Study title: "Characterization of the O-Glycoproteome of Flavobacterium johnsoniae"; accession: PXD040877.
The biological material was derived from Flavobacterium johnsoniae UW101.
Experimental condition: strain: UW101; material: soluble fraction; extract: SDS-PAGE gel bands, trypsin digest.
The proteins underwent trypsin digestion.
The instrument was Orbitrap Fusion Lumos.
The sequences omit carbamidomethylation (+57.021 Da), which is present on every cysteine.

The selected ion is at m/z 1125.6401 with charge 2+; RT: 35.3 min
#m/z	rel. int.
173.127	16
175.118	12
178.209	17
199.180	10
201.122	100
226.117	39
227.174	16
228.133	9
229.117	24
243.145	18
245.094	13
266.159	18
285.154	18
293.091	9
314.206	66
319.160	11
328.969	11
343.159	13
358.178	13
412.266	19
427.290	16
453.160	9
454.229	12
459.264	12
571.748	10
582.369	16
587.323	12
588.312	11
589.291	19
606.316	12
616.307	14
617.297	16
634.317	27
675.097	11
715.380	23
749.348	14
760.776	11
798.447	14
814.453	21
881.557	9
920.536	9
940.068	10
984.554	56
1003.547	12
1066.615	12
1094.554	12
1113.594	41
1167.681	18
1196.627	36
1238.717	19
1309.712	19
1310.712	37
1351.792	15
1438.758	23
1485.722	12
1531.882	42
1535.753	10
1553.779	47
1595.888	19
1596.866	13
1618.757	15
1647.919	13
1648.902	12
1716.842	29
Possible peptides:
1) TVLLLDPM[Oxidation]LATGQSIVAVHKK (confident)
PTMs: oxidation on M8; Share of listed intensity explained: 33%; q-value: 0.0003; Taxon: Flavobacterium johnsoniae; Order not fixed by the main ion series: T1-V2, L5-D6, P7-M8, T11-Q13, S14-V16, A17-V18, H19-K21
Peak labels:
m/z 173.127: a2
m/z 201.122: b2
m/z 314.206: b3
m/z 358.178: internal-PM[Oxidation]L
m/z 412.266: y3
m/z 427.290: b4
m/z 582.369: y5
m/z 798.447: y15^2+
m/z 881.557: y8
m/z 1066.615: y20-17^2+
m/z 1167.681: y11
m/z 1238.717: y12
m/z 1351.792: y13
m/z 1438.758: b14-18
m/z 1531.882: y15-64
m/z 1595.888: y15
Apparently also in the isolation window: DLNKYDELM[Oxidation]EGLVQQGINR (2+, m/z 1126.05): y1 175.118, b2 229.117, b3 343.159, y4 459.264, y5 587.323, b5 634.317, y6 715.380, b6 749.348, y7 814.453, y9 984.554, y10 1113.594